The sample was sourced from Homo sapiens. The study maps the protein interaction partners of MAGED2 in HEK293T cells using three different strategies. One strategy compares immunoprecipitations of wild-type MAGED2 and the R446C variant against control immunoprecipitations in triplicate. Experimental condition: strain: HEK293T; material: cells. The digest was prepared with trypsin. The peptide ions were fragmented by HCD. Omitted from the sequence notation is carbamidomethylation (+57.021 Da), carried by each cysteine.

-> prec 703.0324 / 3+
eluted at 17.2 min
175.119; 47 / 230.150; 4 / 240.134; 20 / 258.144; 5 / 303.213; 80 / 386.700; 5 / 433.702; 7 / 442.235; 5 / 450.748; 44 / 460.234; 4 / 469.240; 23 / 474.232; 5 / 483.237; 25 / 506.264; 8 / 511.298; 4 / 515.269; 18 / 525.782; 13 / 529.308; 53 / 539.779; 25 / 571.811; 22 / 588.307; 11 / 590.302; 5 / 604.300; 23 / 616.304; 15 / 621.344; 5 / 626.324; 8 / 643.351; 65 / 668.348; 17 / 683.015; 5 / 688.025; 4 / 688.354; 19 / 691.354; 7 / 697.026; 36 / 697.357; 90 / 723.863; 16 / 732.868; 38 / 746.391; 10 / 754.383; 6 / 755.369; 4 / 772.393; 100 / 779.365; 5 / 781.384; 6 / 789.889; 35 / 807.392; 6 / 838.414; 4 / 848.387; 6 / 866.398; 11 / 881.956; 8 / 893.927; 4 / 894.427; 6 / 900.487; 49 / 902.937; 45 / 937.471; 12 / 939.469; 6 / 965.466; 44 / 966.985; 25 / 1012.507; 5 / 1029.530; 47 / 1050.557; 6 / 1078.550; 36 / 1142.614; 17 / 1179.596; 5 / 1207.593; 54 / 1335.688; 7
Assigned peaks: 772.393 y6 | 697.357 p-NH3(3+) | 303.213 y2 | 643.351 y5 | 1207.593 b10 | 529.308 y4 | 900.487 y7 | 175.119 y1 | 1029.530 y8 | 902.937 b15(2+) | 450.748 y7(2+) | 965.466 b8 | 732.868 b12(2+) | 1078.550 b9 | 697.026 p-H2O(3+) | 789.889 b13(2+) | 539.779 b9(2+) | 483.237 b8(2+) | 966.985 b16(2+) | 604.300 b10(2+) | 469.240 int(KENP) | 571.811 y9(2+) | 240.134 int(EK-H2O) | 515.269 y8(2+) | 668.348 b11(2+) | 1142.614 y9 | 723.863 b12-H2O(2+) | 616.304 b5 | 937.471 a8 | 588.307 a5 | 866.398 b7 | 746.391 y12(2+) | 506.264 y8-H2O(2+) | 881.956 y14(2+) | 626.324 y5-NH3 | 433.702 b7(2+) | 1335.688 b11 | 894.427 b15-NH3(2+) | 939.469 y15(2+) | 1050.557 a9 | 848.387 b7-H2O | 754.383 y6-H2O | 781.384 b13-NH3(2+) | 386.700 y6(2+) | 1012.507 y8-NH3 | 474.232 b8-H2O(2+) | 258.144 int(EK) | 1179.596 a10 | 779.365 b6 | 442.235 y7-NH3(2+) | 621.344 y10(2+) | 230.150 b2 | 755.369 y6-NH3 | 893.927 b15-H2O(2+) | 511.298 y4-H2O | 838.414 b14(2+)
Suggested sequence: TKDRDYSVLEKENPEKR (99%)
PTMs: none
Elemental formula: C89H147N27O32
Theoretical neutral mass: 2106.0705 Da
From protein: E3 ubiquitin-protein ligase RBBP6 (RBBP6, Q7Z6E9)
Measured neutral mass: 2106.075 Da